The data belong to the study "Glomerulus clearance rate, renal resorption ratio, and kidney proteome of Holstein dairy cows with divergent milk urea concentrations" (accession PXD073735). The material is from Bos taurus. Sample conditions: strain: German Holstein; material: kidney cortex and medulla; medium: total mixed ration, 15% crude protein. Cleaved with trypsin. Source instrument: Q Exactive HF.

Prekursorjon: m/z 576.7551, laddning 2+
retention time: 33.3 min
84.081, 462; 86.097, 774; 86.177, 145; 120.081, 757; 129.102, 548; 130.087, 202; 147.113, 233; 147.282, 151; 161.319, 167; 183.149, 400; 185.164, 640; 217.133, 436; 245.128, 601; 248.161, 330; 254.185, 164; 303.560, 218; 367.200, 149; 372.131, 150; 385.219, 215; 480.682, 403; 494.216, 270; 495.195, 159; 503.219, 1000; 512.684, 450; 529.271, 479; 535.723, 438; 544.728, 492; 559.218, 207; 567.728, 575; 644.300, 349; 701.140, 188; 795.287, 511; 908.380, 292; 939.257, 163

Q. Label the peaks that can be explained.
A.
- y9^2, 503.22
- imm L/I, 86.10
- imm F, 120.08
- b2, 245.13
- y1-18, 129.10
- y7, 795.29
- y5, 529.27
- imm K-17, 84.08
- a2, 217.13
- y6, 644.30
- y2, 248.16
- y8, 908.38
- y9-18^2, 494.22
- y1, 147.11
- y3, 385.22
- y1-17, 130.09

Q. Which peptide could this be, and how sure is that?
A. FPLC(triox)DGSHTK [strong]